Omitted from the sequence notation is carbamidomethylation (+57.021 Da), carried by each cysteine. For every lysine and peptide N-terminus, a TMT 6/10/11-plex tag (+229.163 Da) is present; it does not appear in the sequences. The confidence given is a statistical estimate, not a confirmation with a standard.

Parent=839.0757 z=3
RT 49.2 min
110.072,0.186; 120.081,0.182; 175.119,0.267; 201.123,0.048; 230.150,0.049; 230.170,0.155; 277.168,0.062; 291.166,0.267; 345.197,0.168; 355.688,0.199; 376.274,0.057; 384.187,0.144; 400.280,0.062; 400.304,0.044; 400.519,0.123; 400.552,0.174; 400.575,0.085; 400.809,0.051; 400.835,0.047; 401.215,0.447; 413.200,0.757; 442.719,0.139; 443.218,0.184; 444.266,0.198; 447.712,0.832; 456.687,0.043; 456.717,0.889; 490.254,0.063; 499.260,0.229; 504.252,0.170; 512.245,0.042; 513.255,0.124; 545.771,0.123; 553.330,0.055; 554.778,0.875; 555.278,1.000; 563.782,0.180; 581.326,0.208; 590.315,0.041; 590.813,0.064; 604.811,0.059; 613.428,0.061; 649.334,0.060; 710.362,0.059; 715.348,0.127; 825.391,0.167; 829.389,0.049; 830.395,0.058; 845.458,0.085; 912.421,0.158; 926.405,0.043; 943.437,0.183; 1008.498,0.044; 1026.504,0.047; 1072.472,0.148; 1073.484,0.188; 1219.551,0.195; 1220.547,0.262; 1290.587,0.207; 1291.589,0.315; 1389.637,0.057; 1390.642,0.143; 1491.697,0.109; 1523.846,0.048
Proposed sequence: DVHEDSITVAFENNWQPER (prob. 99%)
PTMs: only the fixed ones | Elemental formula: C107[13C]4H164N29[15N]O37 | Calculated mass: 2514.1978 Da | Intensity explained: 80% | Backbone bonds with an ion: 16 of 18 | Protein's organism: Rattus norvegicus
Interpreted peaks: b8-H2O(2+) isotope 555.278 | b6(2+) 456.717 | b8-H2O(2+) 554.778 | b6-H2O(2+) 447.712 | b5(2+) 413.200 | y3 401.215 | y10 isotope 1291.589 | y1 175.119 | b3(2+) 291.166 | y9 isotope 1220.547 | b3 581.326 | y10 1290.587 | b4(2+) 355.688 | b2 444.266 | y9 1219.551 | y8 isotope 1073.484 | imm. H 110.072 | y7 943.437 | imm. F 120.081 | b8(2+) 563.782 | b7-H2O(2+) 504.252 | b1 345.197 | b5 825.391 | b6 912.421 | whole tag 230.170 | y8 1072.472 | y3-NH3 384.187 | y5 715.348 | b7(2+) 513.255 | b4 710.362 | y11 1389.637 | a3 553.330 | y6 829.389 | int. SI 201.123 | y7-NH3 926.405 | y4-NH3 512.245

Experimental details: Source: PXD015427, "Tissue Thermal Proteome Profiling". Source organism: Rattus norvegicus. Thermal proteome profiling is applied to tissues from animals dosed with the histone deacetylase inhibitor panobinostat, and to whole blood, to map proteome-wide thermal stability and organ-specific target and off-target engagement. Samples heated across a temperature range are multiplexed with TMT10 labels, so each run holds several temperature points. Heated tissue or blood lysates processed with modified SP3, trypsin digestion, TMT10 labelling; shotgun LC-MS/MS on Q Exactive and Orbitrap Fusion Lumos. Digest: trypsin. For these spectra the fragmentation method was HCD.